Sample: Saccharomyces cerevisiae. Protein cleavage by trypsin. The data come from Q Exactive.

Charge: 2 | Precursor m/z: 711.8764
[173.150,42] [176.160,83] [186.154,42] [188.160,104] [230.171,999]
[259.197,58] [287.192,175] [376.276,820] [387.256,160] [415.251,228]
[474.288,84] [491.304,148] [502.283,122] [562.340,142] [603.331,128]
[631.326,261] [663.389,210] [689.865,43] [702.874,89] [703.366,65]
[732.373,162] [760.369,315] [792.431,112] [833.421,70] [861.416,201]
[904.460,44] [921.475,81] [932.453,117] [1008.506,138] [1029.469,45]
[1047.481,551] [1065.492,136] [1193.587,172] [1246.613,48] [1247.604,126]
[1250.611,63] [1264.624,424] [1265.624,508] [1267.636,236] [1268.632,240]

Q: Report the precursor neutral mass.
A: 1421.738 Da. Working: subtract the proton mass 1.00728 from the m/z, then multiply by 2.

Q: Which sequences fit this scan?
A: (tmt)-GQSEETADK(tmt)
Assignment confidence: high

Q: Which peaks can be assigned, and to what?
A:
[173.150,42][n/a] [176.160,83][n/a] [186.154,42][n/a] [188.160,104][n/a] [230.171,999][intact tag]
[259.197,58][a(1)] [287.192,175][b(1)] [376.276,820][y(1)] [387.256,160][a(2)] [415.251,228][b(2)]
[474.288,84][a(3)] [491.304,148][y(2)] [502.283,122][b(3)] [562.340,142][y(3)] [603.331,128][a(4)]
[631.326,261][b(4)] [663.389,210][y(4)] [689.865,43][n/a] [702.874,89][precursor-H2O++] [703.366,65][precursor-NH3++]
[732.373,162][a(5)] [760.369,315][b(5)] [792.431,112][y(5)] [833.421,70][a(6)] [861.416,201][b(6)]
[904.460,44][a(7)] [921.475,81][y(6)] [932.453,117][b(7)] [1008.506,138][y(7)] [1029.469,45][b(8)-H2O]
[1047.481,551][b(8)] [1065.492,136][n/a] [1193.587,172][n/a] [1246.613,48][n/a] [1247.604,126][n/a]
[1250.611,63][n/a] [1264.624,424][n/a] [1265.624,508][n/a] [1267.636,236][n/a] [1268.632,240][n/a]